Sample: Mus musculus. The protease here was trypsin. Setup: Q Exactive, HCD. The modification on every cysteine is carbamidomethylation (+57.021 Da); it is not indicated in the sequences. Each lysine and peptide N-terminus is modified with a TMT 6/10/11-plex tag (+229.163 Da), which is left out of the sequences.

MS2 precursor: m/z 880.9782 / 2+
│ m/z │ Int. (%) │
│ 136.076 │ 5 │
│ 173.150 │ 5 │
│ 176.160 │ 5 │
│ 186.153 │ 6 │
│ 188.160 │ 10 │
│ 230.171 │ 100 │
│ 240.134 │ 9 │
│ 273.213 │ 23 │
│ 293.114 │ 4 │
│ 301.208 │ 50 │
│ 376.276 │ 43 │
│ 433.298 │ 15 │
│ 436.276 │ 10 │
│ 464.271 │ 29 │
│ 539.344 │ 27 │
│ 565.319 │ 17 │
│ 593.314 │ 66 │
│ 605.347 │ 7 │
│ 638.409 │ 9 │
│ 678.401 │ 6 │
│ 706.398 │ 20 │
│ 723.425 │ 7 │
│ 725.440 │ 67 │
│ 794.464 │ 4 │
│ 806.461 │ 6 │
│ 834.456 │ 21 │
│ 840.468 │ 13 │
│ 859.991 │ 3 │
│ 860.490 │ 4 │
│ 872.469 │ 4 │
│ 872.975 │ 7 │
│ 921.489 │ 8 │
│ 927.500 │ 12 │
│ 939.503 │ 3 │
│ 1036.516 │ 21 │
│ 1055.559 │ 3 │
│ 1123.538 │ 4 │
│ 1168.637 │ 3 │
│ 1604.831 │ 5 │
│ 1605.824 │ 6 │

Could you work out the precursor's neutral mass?
Evaluating 2 × (m/z − 1.00728) gives 1759.942 Da.

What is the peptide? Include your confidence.
AYELQSDSVYK (prob. 0.99)

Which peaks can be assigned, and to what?
376.276: y1 | 539.344: y2 | 638.409: y3 | 725.440: y4 | 840.468: y5 | 927.500: y6 | 1055.559: y7 | 1168.637: y8 | 301.208: b1 | 464.271: b2 | 593.314: b3 | 706.398: b4 | 834.456: b5 | 921.489: b6 | 1036.516: b7 | 1123.538: b8 | 273.213: a1 | 436.276: a2 | 565.319: a3 | 678.401: a4 | 806.461: a5 | 872.469: precursor-NH3++ | 293.114: internal-YE | 136.076: Y immonium | 230.171: tag ion | 872.975: precursor-NH3++ M+1

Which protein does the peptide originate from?
Nebulin (Neb, A0A571BF58), residues 4099 to 4109.

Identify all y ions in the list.
y1, y2, y3, y4, y5, y6, y7 and y8.

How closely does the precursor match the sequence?
That is an error of +1.2 ppm, since the calculated m/z is 880.9772.